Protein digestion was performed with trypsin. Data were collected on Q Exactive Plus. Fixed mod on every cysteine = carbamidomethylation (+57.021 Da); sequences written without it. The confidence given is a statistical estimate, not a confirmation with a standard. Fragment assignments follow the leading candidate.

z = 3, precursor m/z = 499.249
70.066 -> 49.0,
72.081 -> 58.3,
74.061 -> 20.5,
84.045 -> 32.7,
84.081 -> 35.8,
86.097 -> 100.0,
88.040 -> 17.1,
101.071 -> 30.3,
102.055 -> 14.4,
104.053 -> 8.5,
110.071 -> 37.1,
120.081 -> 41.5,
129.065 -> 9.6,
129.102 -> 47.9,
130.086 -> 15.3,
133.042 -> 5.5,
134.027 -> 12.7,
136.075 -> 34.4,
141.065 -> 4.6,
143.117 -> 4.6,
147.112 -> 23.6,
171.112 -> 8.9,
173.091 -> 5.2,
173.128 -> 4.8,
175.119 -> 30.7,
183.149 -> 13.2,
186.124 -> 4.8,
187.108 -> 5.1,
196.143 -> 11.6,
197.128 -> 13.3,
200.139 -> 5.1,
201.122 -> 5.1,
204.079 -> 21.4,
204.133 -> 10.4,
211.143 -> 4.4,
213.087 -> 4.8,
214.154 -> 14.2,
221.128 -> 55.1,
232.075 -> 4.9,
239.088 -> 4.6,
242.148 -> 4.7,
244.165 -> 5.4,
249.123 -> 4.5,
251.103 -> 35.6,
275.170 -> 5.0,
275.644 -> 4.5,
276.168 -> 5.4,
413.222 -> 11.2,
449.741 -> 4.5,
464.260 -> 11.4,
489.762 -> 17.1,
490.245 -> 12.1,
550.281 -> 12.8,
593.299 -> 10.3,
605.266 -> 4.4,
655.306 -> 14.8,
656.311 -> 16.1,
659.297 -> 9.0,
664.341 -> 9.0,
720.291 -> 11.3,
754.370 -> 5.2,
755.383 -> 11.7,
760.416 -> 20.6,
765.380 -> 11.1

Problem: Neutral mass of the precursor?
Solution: 1494.725 Da [(m/z − 1.00728) × 3].

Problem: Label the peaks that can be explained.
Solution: 86.097 (Imm-L/I) | 221.128 (a2) | 70.066 (Imm-P) | 120.081 (Imm-F) | 110.071 (Imm-H) | 84.045 (Imm-E-H2O) | 175.119 (y1) | 101.071 (Imm-Q) | 760.416 (y6) | 74.061 (a1) | 102.055 (Imm-E) | 550.281 (y4) | 413.222 (y3) | 276.168 (y2) | 275.644 (y4(2+)) | 249.123 (b2)

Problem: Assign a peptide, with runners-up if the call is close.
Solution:
  TFQEETPLHHTR: very high